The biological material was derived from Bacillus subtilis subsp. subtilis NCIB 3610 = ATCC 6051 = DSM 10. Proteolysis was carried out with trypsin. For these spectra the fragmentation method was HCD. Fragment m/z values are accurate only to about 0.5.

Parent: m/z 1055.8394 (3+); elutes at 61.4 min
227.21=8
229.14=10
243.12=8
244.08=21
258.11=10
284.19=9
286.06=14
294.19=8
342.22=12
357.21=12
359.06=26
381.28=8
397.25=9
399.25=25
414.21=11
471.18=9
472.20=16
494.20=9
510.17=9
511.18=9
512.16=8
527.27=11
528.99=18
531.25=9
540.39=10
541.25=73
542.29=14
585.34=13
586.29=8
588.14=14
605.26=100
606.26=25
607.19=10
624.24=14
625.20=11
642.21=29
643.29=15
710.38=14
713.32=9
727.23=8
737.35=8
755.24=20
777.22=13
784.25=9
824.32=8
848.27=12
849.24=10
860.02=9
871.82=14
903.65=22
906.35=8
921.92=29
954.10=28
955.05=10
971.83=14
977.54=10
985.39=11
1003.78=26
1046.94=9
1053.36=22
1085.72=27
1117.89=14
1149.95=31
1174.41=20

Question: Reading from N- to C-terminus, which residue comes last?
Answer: R, that is, arginine.

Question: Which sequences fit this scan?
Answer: IGLDQDILEYVTSANIAC(cam)GFHAGDPSVM(ox)R, probability 99%

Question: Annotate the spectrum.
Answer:
284.19 → b3
294.19 → y5-18^2+
381.28 → b4-18
399.25 → b4
510.17 → b5-17
527.27 → b5
605.26 → y5
606.26 → y5 M+1
624.24 → b6-18
642.21 → b6
643.29 → b6 M+1
737.35 → b7-18
755.24 → b7
777.22 → y7
824.32 → y15^2+
848.27 → y8
860.02 → y16^2+
903.65 → y17^2+
954.10 → y18^2+
985.39 → y9
1003.78 → y19^2+
1149.95 → y21^2+

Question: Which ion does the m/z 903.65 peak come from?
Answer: What appears at m/z 903.65 is y17^2+, namely the last 17 residues (SANIACGFHAGDPSVMR), charge 2+.